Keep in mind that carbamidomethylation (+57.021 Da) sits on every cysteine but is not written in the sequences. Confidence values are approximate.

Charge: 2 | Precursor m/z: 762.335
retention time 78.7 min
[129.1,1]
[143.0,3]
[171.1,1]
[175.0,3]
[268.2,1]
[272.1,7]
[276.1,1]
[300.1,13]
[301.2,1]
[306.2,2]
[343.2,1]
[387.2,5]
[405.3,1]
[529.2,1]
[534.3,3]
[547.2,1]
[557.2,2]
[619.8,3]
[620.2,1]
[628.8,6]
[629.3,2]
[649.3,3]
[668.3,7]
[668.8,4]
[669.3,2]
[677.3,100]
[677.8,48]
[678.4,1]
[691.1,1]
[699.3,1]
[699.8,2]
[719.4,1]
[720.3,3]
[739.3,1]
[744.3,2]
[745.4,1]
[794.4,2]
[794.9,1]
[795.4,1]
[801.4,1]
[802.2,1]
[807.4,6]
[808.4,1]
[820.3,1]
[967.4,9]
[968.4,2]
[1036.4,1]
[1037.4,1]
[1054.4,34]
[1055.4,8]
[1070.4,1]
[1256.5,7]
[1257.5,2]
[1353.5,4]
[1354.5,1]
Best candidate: GLPW[+15.9949]SCSADEVMR
ID confidence: 75%
Other candidates: another sequence or form, 25%
Observed mass: 1522.655 Da
Fragment ions: 143.0 is a2 | 175.0 is y1 | 306.2 is y2 | 387.2 is y3-H2O | 405.3 is y3 | 534.3 is y4 | 619.8 is y10-H2O^2 | 628.8 is y10^2 | 649.3 is y5 | 668.3 is y11-H2O^2 | 677.3 is y11^2 | 720.3 is y6 | 807.4 is y7 | 808.4 is y7 isotope | 967.4 is y8 | 968.4 is y8 isotope | 1054.4 is y9 | 1055.4 is y9 isotope | 1256.5 is y10 | 1257.5 is y10 isotope | 1353.5 is y11 | 1354.5 is y11 isotope

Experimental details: Sample from Homo sapiens. Enzymatic digestion was performed using trypsin. Recorded with HCD fragmentation (instrument: Orbitrap Fusion Lumos). Fragment masses are of low resolution, good to about 0.5 m/z.